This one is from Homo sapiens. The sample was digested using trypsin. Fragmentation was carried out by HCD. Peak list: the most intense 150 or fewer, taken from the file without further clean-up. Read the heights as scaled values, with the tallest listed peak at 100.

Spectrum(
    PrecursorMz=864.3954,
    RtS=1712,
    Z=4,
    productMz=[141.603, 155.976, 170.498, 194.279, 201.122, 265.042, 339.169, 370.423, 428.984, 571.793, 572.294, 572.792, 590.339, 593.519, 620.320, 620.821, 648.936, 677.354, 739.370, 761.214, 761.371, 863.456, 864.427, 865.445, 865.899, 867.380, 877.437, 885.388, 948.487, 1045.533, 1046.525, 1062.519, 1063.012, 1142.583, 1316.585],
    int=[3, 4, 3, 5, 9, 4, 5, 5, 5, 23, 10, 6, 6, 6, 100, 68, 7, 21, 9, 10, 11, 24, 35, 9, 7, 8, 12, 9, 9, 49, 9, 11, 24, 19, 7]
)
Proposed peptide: EVAENQQNQSSDPEEEKGSQPPPAAESQSSLR selected as M+1 (prob. 25%); alternatively EVAENQQNQSSDPEEEKGSQ[Deamidated]PPPAAESQSSLR (prob. 10%); alternatively EVAENQQN[Deamidated]QSSDPEEEKGSQPPPAAESQSSLR (prob. 5%); alternatively EVAEN[Deamidated]QQNQSSDPEEEKGSQPPPAAESQSSLR (prob. 5%)
Marked peaks for the leading candidate:
a2: 201.122
y11++: 571.793
y11++ isotope: 572.294
y11++ 2nd isotope: 572.792
y12++: 620.320
y12++ isotope: 620.821
y6: 677.354
y8: 877.437
y9: 948.487
y10: 1045.533
y20++: 1062.519
y20++ isotope: 1063.012
y11: 1142.583